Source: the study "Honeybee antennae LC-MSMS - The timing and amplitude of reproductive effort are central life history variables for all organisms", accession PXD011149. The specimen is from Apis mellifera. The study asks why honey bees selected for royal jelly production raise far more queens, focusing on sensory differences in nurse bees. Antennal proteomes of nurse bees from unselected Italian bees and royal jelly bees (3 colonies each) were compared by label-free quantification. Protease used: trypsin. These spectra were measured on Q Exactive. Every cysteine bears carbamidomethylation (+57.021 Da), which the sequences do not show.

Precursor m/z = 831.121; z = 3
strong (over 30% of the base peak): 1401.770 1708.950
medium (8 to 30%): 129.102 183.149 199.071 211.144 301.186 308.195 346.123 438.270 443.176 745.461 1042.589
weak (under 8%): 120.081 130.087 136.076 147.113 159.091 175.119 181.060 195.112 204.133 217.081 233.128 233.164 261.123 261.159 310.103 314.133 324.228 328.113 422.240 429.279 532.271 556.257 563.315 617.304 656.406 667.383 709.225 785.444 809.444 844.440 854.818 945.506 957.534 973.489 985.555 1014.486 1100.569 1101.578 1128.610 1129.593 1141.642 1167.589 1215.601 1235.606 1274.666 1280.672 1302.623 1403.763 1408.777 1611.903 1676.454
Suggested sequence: (ac)-SSEPILNPPIPYVGSIEGGLKPGK (confidence 99%)
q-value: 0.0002
From protein: Galectin (408848, A0A7M7R6Q6)
Residues: 2-25
Species: Apis mellifera
Neutral mass: 2490.341 Da
Order not shown by the fragments: S1-S2, L6-N7, P9-I10, P11-Y12, S15-I16, G18-L20
Peak identities: y_1 at 147.11, y_2 at 204.13, y_3 at 301.19, y_4 at 429.28, y_7 at 656.41, y_8 at 785.44, y_10 at 985.56, y_11 at 1042.59, y_12 at 1141.64, y_14 at 1401.77, y_16 at 1611.90, y_17 at 1708.95, b_2 at 217.08, b_3 at 346.12, b_4 at 443.18, b_5 at 556.26, y_1-H2O at 129.10, y_1-NH3 at 130.09, b_2-H2O at 199.07, b_3-H2O at 328.11, PI-CO internal at 183.15, PP internal at 195.11, PI internal at 211.14, PY-CO internal at 233.13, PY internal at 261.12, PPI internal at 308.20, SEP internal at 314.13, PIL internal at 324.23, LNPP internal at 422.24, PILN internal at 438.27, imm(Y) at 136.08